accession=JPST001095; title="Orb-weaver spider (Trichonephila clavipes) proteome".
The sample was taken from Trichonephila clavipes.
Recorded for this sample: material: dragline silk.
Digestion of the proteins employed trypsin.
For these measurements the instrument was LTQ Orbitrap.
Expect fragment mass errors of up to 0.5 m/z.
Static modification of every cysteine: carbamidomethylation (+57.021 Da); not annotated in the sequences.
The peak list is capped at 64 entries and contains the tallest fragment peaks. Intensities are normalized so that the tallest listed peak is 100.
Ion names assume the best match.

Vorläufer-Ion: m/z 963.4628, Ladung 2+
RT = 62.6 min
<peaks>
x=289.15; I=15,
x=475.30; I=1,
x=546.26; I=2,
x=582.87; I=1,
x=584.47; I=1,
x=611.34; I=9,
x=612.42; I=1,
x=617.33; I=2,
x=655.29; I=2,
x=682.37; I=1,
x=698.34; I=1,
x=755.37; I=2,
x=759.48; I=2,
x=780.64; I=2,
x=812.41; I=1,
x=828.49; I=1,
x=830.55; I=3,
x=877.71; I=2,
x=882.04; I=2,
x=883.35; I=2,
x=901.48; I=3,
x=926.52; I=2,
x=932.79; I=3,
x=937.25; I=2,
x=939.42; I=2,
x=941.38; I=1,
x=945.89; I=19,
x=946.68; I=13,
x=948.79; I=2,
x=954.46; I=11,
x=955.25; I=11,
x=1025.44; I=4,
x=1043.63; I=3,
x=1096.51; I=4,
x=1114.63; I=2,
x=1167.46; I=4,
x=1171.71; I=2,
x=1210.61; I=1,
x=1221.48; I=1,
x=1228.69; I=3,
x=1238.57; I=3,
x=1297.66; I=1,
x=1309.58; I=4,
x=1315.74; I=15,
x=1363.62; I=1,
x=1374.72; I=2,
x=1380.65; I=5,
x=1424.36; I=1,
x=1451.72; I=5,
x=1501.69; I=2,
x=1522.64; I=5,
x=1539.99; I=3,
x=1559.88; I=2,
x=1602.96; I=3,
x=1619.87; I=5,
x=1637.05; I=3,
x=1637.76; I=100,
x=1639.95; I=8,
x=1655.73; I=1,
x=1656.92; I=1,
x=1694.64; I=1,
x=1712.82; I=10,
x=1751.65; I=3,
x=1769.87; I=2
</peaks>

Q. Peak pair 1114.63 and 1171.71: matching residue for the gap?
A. The residue mass of glycine (G) is 57.02, which matches the gap of 57.08.

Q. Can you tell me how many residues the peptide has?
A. Peptide length = 24 residues.

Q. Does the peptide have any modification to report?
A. Negative.

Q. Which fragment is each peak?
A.
| m/z | ion |
|---|---|
| 289.15 | y3 +GGR |
| 475.30 | y5 +AD |
| 546.26 | y6 +A |
| 617.33 | y7 +A |
| 759.48 | y9 +AA |
| 830.55 | y10 +A |
| 901.48 | y11 +A |
| 1043.63 | y13 +AA |
| 1114.63 | y14 +A |
| 1171.71 | y15 +G |
| 1228.69 | y16 +G |
| 1315.74 | y17 +S |
| 1712.82 | y22 |
| 611.34 | b7 |
| 698.34 | b8 +S |
| 755.37 | b9 +G |
| 883.35 | b11 +GA |
| 1025.44 | b13 +AA |
| 1167.46 | b15 +AA |
| 1238.57 | b16 +A |
| 1309.58 | b17 +A |
| 1380.65 | b18 +A |
| 1451.72 | b19 +A |
| 1522.64 | b20 +A |
| 1637.76 | b21 +D |
| 1751.65 | b23 +GG |
| 1297.66 | y17-H2O |
| 1363.62 | b18-NH3 |
| 1619.87 | b21-H2O |
| 612.42 | b7 13C |

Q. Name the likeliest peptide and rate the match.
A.
1. GRGPGGESGGAAAAAAAAAADGGR (prob. 99%)

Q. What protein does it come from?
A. Major ampullate spidroin 3B variant 2 (MaSp3B2, A0A8X7BMF5), residues 1694 to 1717.

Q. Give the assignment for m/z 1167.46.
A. That peak, m/z 1167.46, is b15: the first 15 residues (GRGPGGESGGAAAAA), charge 1+.

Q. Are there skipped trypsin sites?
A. The sequence shows 1: after R2.

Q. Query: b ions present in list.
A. b7, b8, b9, b11, b13, b15, b16, b17, b18, b19, b20, b21 and b23.